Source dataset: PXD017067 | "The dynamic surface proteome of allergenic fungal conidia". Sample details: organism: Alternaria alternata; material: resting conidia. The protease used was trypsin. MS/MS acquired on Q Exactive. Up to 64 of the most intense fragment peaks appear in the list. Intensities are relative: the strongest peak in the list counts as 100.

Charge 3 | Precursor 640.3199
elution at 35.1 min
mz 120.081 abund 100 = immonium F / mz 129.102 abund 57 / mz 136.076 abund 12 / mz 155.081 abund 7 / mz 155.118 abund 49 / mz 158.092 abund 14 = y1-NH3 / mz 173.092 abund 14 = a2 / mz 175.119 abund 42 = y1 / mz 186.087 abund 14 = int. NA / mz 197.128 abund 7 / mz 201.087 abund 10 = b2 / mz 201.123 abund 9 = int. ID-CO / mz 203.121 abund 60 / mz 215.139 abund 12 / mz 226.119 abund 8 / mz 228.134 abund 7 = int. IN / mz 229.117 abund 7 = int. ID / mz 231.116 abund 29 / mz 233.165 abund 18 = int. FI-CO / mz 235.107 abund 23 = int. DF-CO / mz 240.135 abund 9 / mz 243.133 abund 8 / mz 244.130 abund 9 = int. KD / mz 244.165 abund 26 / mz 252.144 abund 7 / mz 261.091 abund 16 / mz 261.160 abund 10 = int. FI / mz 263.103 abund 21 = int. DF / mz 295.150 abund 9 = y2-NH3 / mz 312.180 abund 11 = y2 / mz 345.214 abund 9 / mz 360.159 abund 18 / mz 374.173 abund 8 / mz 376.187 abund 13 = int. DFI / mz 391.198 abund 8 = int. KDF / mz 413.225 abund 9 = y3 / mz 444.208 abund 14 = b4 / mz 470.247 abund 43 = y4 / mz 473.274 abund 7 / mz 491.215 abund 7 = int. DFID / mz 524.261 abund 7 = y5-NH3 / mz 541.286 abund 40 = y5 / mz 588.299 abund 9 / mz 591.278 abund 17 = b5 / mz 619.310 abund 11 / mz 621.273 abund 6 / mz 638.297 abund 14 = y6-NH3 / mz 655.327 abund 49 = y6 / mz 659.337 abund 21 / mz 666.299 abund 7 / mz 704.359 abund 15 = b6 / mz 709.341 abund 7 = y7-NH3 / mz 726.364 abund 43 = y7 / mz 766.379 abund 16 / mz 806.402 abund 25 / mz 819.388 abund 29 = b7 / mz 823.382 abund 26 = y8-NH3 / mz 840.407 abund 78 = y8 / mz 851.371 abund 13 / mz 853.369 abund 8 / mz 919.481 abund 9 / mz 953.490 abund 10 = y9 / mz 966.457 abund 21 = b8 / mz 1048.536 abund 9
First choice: AEKDFIDFINANAGTHR (99%)
Modified residues: none; Elemental formula: C84H127N25O27; Monoisotopic mass: 1917.9333 Da; Precursor error: +2.4 ppm; Explained intensity: 61%; Cleavages seen: 14 of 16; Stretches of unproven order: A1-E2, K3-D4